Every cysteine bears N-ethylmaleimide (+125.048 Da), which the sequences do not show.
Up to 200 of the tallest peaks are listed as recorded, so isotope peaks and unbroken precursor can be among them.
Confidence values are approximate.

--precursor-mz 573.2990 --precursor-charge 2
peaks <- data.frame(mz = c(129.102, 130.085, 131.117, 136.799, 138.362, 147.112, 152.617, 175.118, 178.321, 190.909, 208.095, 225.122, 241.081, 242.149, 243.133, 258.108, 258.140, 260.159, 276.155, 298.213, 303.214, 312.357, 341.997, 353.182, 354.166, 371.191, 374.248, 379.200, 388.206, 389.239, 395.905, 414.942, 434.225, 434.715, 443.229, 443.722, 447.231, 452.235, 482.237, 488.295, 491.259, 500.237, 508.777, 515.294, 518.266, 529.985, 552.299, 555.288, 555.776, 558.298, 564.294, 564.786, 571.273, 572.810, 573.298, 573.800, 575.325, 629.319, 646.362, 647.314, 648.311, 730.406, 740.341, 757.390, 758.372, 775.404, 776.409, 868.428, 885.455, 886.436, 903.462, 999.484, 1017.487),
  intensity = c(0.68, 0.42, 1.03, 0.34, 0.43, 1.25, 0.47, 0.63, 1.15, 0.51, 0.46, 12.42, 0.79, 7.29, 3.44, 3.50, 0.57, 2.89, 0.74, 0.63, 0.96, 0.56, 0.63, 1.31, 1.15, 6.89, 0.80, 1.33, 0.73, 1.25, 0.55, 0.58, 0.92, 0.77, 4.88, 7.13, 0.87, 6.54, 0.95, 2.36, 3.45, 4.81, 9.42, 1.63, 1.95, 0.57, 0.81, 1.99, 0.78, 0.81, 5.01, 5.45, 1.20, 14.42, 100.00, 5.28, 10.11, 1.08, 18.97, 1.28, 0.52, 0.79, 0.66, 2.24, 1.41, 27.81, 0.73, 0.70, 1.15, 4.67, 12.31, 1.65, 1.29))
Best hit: [Acetyl]-SLQEASNARK (confidence 99%)
Mods: acetylation on the N-terminus
Chemical formula: C46H80N16O18
Calculated monoisotopic mass: 1144.5837 Da
Mass error: -0.2 ppm
Share of listed intensity explained: 85%
Protein: Cwf18 pre-mRNA splicing factor-domain containing protein (FGENESH: predicted gene_7.186, A0A0K3CHC8)
Position in protein: 2-11
Neutral mass: 1144.583 Da
Order not fixed by the main ion series: none
Interpreted peaks: 129.102: y1-H2O; 130.085: y1-NH3; 147.112: y1; 225.122: b2-H2O; 242.149: internal LQ; 243.133: b2; 258.108: internal QE; 303.214: y2; 353.182: b3-H2O; 354.166: b3-NH3; 371.191: b3; 374.248: y3; 379.200: y7-H2O++; 388.206: y7++; 443.229: y8-H2O++; 443.722: y8-NH3++; 452.235: y8++; 488.295: y4; 500.237: b4; 508.777: y9++; 558.298: y5-NH3; 564.294: precursor-H2O++; 564.786: precursor-NH3++; 571.273: b5; 573.298: precursor++; 573.800: precursor++ 13C; 575.325: y5; 646.362: y6; 757.390: y7-H2O; 758.372: y7-NH3; 775.404: y7; 776.409: y7 13C; 885.455: y8-H2O; 886.436: y8-NH3; 903.462: y8; 999.484: b9

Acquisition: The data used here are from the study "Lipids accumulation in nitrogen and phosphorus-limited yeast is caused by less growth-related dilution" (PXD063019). Species in the dataset: Yarrowia lipolytica and Rhodotorula toruloides. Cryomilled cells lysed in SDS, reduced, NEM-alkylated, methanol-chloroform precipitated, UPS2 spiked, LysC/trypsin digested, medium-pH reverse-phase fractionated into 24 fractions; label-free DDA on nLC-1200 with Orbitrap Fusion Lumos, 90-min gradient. The protein sample was treated with trypsin for digestion. Fragmentation = HCD.